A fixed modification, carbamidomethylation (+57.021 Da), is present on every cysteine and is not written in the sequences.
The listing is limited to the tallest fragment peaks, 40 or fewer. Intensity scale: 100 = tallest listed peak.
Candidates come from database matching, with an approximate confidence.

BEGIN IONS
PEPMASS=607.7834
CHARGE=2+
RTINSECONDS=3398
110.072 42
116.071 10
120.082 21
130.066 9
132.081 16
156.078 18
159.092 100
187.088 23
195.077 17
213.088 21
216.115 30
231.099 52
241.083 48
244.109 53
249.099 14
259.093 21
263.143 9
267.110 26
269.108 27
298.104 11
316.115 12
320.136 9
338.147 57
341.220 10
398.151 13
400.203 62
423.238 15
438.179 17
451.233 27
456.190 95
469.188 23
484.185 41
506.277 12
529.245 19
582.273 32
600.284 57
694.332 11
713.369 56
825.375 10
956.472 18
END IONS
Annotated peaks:
- 263.143: y2
- 400.203: y3
- 529.245: y4
- 600.284: y5
- 713.369: y6
- 956.472: y8
- 259.093: b2
- 316.115: b3
- 582.273: y5-H2O
- 241.083: b2-H2O
- 298.104: b3-H2O
- 484.185: b4-H2O
- 231.099: a2
- 216.115: int. GW-CO
- 244.109: int. GW
- 249.099: int. EH-H2O
- 267.110: int. EH
- 269.108: int. HM
- 320.136: int. AEH-H2O
- 338.147: int. AEH
- 398.151: int. EHM
- 451.233: int. LAEH
- 469.188: int. AEHM
- 110.072: immonium H
- 159.092: immonium W
Sequences that fit:
#1 EEGWLAEHML 0.99
Formula: C54H79N13O17S
Precursor error: +7.0 ppm
Share of listed intensity explained: 74%
Protein's organism: Homo sapiens
Neutral mass: 1213.552 Da
Stretches of unproven order: M9-L10

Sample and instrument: Derived from Homo sapiens. The digestion used trypsin. Acquisition details: instrument Q Exactive, fragmentation HCD.